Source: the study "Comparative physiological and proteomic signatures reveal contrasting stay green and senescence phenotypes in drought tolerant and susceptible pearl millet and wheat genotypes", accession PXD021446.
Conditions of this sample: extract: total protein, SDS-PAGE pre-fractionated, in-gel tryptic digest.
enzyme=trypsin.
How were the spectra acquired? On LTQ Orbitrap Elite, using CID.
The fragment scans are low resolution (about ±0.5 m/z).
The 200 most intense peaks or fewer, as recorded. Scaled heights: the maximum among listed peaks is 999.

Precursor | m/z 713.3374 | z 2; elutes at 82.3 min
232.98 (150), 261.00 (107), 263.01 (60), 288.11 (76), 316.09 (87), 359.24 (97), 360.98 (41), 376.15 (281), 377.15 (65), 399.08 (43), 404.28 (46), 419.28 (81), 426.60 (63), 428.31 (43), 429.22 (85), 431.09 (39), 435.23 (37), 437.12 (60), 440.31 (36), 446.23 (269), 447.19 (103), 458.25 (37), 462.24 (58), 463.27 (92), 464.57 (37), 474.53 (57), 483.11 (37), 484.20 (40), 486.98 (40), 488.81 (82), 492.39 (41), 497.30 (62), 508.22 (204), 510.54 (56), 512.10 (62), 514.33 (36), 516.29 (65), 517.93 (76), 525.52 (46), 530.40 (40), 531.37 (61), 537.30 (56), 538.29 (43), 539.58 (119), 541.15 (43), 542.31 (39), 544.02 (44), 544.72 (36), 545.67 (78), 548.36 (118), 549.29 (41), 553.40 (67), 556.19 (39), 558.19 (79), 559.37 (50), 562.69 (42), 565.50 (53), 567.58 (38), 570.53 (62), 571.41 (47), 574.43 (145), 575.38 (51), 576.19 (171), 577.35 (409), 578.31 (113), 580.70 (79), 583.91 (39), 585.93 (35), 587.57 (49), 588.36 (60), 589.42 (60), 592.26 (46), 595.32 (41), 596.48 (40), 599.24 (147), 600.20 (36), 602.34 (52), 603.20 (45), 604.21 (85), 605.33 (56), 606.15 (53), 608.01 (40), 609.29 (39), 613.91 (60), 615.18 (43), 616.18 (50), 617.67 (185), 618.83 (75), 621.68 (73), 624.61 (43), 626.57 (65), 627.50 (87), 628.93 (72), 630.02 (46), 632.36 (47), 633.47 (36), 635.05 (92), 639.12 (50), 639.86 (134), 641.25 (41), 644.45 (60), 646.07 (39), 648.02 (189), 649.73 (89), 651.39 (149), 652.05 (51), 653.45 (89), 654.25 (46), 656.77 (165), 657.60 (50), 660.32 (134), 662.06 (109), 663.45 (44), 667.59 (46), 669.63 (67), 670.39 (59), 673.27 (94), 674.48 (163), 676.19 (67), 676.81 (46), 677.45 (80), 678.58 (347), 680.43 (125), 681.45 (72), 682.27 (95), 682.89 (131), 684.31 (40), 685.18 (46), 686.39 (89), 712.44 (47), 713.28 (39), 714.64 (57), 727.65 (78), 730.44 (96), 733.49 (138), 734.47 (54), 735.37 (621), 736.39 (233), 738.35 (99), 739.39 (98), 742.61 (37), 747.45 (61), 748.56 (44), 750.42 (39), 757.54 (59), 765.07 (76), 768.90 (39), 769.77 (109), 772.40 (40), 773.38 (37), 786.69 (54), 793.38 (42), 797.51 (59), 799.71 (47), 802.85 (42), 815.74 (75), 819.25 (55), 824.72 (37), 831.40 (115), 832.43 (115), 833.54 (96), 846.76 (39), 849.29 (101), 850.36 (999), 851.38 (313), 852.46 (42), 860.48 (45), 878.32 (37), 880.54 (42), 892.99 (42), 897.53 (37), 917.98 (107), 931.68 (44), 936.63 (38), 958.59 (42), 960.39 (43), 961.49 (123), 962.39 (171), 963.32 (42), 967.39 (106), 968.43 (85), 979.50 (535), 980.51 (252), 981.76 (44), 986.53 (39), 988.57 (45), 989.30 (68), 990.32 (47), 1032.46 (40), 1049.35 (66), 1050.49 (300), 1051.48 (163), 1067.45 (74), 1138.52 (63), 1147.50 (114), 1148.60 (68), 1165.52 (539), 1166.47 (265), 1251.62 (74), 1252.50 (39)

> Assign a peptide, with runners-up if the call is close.
LFDAEDGTMSALR
Est. probability: 99%

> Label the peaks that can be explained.
288.11  y2
359.24  y3
376.15  b3
377.15  b3 iso1
419.28  a4
429.22  b4-H2O or y4-NH3
446.23  y4
447.19  b4
548.36  a5
576.19  b5
577.35  y5
578.31  y5 iso1
656.77  y12^2+
660.32  y6-H2O
673.27  b6-H2O
678.58  y6
735.37  y7
736.39  y7 iso1
831.40  b8-H2O
832.43  y8-H2O
849.29  b8
850.36  y8
851.38  y8 iso1
962.39  b9-H2O or y9-NH3
979.50  y9
980.51  y9 iso1
1032.46  y10-H2O
1050.49  y10
1051.48  y10 iso1
1067.45  b10
1138.52  b11
1147.50  y11-H2O
1148.60  y11-H2O iso1
1165.52  y11
1166.47  y11 iso1
1251.62  b12
1252.50  b12 iso1

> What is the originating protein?
glucan endo-1,3-beta-D-glucosidase (LOC123143718, A0A3B6QB28, Triticum aestivum), residues 66 to 78; it is shared, with other genes numbering 2.

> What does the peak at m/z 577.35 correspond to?
That's y5 at m/z 577.35, in other words the last 5 residues (MSALR), charge 1+.

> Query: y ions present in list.
y2, y3, y4, y5, y6, y7, y8, y9, y10, y11 and y12.